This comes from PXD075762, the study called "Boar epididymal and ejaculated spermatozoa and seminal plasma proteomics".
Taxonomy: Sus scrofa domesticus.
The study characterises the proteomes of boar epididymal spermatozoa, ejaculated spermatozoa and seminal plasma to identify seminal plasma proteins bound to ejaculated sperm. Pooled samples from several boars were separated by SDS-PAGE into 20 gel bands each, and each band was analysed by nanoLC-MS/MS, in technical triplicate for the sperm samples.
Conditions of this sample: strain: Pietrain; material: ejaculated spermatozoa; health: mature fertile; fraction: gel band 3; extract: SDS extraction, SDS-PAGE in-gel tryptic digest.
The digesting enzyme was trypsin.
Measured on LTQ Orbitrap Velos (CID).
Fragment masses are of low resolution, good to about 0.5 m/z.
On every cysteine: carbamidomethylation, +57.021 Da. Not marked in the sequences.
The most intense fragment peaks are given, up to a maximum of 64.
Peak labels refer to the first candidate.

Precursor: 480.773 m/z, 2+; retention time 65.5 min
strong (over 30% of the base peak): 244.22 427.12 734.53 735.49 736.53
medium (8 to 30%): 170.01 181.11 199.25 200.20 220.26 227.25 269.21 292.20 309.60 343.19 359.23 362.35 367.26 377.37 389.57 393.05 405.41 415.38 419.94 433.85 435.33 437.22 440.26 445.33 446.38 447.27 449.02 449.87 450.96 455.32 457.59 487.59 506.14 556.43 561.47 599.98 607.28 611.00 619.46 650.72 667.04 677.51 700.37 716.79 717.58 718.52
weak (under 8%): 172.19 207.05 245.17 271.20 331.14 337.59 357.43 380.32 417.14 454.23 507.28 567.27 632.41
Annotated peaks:
y2+	244.22
y3+	359.23
y5+	619.46
y6+	734.53
b2+	227.25
b4+	455.32
a2+	199.25
y6+ iso1	735.49
Best match: ILDLFDPK (confidence 0.99)
Modified residues: none | Chemical formula: C46H73N9O13 | Theoretical neutral mass: 959.5328 Da | Cleavages seen: 5 of 7 | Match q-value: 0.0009 | Order not fixed by the main ion series: P7-K8